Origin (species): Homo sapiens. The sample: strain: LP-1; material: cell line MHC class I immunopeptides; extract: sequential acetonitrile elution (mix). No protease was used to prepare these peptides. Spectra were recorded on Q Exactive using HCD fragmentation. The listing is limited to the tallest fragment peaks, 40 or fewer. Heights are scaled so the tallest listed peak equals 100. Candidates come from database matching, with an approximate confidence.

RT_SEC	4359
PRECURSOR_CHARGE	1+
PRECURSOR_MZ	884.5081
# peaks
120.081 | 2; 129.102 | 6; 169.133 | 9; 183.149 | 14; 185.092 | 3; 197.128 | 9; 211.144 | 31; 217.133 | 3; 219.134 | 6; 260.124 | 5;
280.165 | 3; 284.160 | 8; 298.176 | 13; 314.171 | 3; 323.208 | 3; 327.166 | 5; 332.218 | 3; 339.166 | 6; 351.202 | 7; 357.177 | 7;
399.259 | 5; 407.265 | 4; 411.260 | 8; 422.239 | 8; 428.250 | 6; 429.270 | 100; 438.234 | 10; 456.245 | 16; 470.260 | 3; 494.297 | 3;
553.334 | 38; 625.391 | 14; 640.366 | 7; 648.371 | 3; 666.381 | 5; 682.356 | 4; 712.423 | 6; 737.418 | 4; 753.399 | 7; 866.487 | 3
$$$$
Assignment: TASPVPLSL [99%]
Modified residues: none; Monoisotopic mass: 883.5015 Da; Precursor mass error: -0.7 ppm; Bond coverage: 6 of 8; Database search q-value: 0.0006; Source protein: Metal transporter CNNM2 (CNNM2, Q9H8M5); Protein positions: 719-727; Organism: Homo sapiens; Measured neutral mass: 883.501 Da; Order not fixed by the main ion series: T1-A2, S8-L9
Identified fragments: 169.133 PV-CO internal, 183.149 PL-CO internal, 185.092 SP internal, 197.128 PV internal, 211.144 PL internal, 219.134 y2, 260.124 b3, 280.165 PLS-H2O internal, 284.160 SPV internal, 298.176 PLS internal, 332.218 y3, 339.166 b4-H2O, 357.177 b4, 407.265 PVPL internal, 411.260 y4-H2O, 428.250 a5, 429.270 y4, 438.234 b5-H2O, 456.245 b5, 494.297 PVPLS internal, 625.391 y6, 648.371 b7-H2O, 666.381 b7, 712.423 y7
Probably co-isolated: FPSPGPVAL [z=1] - 399.259 y4, 553.334 y6, 640.366 y7, 682.356 b7, 737.418 y8